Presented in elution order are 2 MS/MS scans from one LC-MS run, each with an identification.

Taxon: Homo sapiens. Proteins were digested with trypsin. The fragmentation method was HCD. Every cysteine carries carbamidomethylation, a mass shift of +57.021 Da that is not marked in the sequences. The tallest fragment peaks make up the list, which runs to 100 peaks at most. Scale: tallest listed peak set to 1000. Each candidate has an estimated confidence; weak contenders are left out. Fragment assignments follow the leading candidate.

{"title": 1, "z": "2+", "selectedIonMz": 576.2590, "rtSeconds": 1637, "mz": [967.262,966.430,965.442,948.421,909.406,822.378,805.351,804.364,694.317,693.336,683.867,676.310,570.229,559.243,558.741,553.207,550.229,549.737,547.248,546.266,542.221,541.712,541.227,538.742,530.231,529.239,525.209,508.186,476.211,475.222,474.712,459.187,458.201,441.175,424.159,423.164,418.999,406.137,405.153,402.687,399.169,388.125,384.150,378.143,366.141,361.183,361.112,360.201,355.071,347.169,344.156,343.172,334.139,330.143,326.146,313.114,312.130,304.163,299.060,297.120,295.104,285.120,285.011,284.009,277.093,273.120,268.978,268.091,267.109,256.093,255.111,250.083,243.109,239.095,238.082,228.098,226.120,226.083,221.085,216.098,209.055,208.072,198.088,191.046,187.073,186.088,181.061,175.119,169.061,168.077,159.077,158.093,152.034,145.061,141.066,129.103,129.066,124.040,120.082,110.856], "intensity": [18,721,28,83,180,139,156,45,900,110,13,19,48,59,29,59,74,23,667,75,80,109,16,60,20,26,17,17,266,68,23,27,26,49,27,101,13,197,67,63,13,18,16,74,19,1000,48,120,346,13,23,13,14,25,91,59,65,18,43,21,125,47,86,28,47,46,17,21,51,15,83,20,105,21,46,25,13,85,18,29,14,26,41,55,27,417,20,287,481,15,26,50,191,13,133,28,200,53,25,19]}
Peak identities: 175.119 = y1 +R, 304.163 = y2 +Q[Deamidated], 361.183 = y3 +G, 476.211 = y4 +D, 547.248 = y5 +A, 694.317 = y6 +F, 822.378 = y7 +Q, 909.406 = y8 +S, 966.430 = y9 +G, 186.088 = b2 +GQ, 243.109 = b3 +G, 330.143 = b4 +S, 458.201 = b5 +Q, 676.310 = b7 +FA, 343.172 = y3-H2O, 344.156 = y3-NH3, 459.187 = y4-NH3, 529.239 = y5-H2O, 804.364 = y7-H2O, 805.351 = y7-NH3, 402.687 = y7-H2O 2+, 948.421 = y9-H2O, 474.712 = y9-H2O 2+, 538.742 = y10-H2O 2+, 168.077 = b2-H2O, 169.061 = b2-NH3, 226.083 = b3-NH3, 312.130 = b4-H2O, 313.114 = b4-NH3, 441.175 = b5-NH3, 158.093 = a2, 145.061 = int(GS), 159.077 = int(AD-CO), 187.073 = int(AD), 198.088 = int(SQ-H2O), 216.098 = int(SQ), 255.111 = int(QGS-H2O), 273.120 = int(QGS), 334.139 = int(FAD), 120.082 = F immonium
Sequences that fit:
#1 GQGSQFADGQ[Deamidated]R | 99%

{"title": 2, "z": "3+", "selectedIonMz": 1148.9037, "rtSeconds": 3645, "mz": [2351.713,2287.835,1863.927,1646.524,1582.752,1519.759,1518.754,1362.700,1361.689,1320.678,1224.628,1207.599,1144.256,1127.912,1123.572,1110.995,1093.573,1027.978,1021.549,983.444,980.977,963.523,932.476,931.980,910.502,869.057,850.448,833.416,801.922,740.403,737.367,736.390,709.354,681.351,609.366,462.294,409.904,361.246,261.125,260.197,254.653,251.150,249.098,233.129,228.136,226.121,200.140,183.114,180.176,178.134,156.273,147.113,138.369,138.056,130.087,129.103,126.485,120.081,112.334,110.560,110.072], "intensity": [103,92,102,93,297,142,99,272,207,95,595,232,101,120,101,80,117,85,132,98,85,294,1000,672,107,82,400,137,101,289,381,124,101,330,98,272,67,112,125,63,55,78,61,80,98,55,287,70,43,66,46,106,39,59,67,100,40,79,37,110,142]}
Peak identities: 147.113 = y1 +K, 260.197 = y2 +L, 361.246 = y3 +T, 462.294 = y4 +T, 609.366 = y5 +F, 740.403 = y6 +M, 910.502 = y8 +GI, 1224.628 = y11 +GEQ, 1361.689 = y12 +H, 681.351 = y12 2+, 801.922 = y14 2+ +LQ, 931.980 = y16 2+ +PY, 228.136 = b2 +NL, 737.367 = b7, 850.448 = b8 +L, 963.523 = b9 +I, 1207.599 = b11 +ED, 1320.678 = b12 +L, 1582.752 = b14 +M[Oxidation]D, 129.103 = y1-H2O, 130.087 = y1-NH3, 1021.549 = y9-NH3, 980.977 = y17-NH3 2+, 833.416 = b8-NH3, 1518.754 = b14-CH4SO, 200.140 = a2, 233.129 = int(PY-CO), 251.150 = int(HL), 261.125 = int(PY), 110.072 = H immonium, 120.081 = F immonium, 932.476 = y16 2+ 13C, 1362.700 = y12 13C, 1519.759 = b14-CH4SO 13C
Sequences that fit:
#1 NLGSEVHLIEDLM[Oxidation]DPYLQHGEQGIMFTTLK | 99%